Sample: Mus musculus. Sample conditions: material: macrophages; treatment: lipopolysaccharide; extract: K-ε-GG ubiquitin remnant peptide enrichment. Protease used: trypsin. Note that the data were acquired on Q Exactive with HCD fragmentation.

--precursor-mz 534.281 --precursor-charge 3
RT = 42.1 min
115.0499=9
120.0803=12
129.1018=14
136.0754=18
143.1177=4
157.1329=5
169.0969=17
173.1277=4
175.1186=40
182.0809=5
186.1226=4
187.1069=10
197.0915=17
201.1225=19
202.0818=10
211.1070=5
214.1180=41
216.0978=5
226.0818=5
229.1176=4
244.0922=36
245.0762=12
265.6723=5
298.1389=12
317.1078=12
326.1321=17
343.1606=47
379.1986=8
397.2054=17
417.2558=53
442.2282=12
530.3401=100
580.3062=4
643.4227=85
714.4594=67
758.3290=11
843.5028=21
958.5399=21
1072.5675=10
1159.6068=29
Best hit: VNEVSNDEALLK[+114.0429]R
Chance of being right: 99%
Mods: a diglycine remnant of ubiquitin on K12 | Calculated monoisotopic mass: 1599.8216 Da | Taxon: Mus musculus | Precursor neutral mass: 1599.821 Da | Cleavage: one end was not made by the enzyme
Fragment assignments:
115.0499=9 <?>
120.0803=12 <?>
129.1018=14 <?>
136.0754=18 <?>
143.1177=4 <?>
157.1329=5 <?>
169.0969=17 <internal VS-H2O>
173.1277=4 <?>
175.1186=40 <y1>
182.0809=5 <?>
186.1226=4 <a2>
187.1069=10 <internal VS>
197.0915=17 <b2-NH3>
201.1225=19 <internal EV-CO>
202.0818=10 <internal SN>
211.1070=5 <internal EV-H2O>
214.1180=41 <b2>
216.0978=5 <internal NE-CO>
226.0818=5 <internal NE-H2O>
229.1176=4 <internal EV>
244.0922=36 <internal NE>
245.0762=12 <internal DE>
265.6723=5 <y3²⁺>
298.1389=12 <?>
317.1078=12 <internal SND>
326.1321=17 <b3-NH3>
343.1606=47 <b3>
379.1986=8 <?>
397.2054=17 <?>
417.2558=53 <y2>
442.2282=12 <b4>
530.3401=100 <y3>
580.3062=4 <y9²⁺>
643.4227=85 <y4>
714.4594=67 <y5>
758.3290=11 <b7>
843.5028=21 <y6>
958.5399=21 <?>
1072.5675=10 <y8>
1159.6068=29 <y9>